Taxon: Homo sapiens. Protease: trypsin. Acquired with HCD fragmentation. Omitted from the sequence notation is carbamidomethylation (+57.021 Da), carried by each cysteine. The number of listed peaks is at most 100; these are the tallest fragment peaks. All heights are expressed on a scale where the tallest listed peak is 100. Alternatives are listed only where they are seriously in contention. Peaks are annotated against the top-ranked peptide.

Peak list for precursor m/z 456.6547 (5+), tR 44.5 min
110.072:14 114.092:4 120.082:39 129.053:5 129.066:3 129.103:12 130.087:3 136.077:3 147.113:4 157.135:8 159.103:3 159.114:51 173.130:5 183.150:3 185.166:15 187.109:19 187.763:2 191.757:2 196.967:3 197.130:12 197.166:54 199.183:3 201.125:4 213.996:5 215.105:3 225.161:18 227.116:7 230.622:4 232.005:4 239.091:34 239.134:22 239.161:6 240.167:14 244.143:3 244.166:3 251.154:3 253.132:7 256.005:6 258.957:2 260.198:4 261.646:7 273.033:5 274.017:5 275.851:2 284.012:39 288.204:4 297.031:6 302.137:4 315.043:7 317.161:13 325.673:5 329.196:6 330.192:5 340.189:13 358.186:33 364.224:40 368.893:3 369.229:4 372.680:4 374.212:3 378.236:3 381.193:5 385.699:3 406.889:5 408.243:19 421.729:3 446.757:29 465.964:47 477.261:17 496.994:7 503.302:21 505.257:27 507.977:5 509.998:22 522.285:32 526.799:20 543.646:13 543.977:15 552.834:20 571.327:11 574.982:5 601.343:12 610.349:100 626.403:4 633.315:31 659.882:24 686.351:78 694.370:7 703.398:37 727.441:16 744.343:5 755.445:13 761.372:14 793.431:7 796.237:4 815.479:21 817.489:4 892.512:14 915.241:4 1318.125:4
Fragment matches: 147.113 y1, 260.198 y2, 626.403 y5, 755.445 y6, 892.512 y7, 446.757 y7++, 503.302 y8++, 552.834 y9++, 368.893 y9+++, 610.349 y10++, 659.882 y11++, 703.398 y12++, 244.143 b2, 358.186 b3, 505.257 b4, 253.132 b4++, 633.315 b5, 317.161 b5++, 761.372 b6, 381.193 b6++, 694.370 b12++, 129.103 y1-H2O, 130.087 y1-NH3, 601.343 y10-H2O++, 227.116 b2-NH3, 744.343 b6-NH3, 372.680 b6-NH3++, 330.192 a3, 477.261 a4, 302.137 int. SVD, 110.072 imm H, 120.082 imm F
Putative peptide: SRNFQQLSVDVLHEKTHLK (confidence 0.99)
Modified residues: none; Precursor mass error: +8.3 ppm; Organism: Homo sapiens; Neutral mass: 2278.237 Da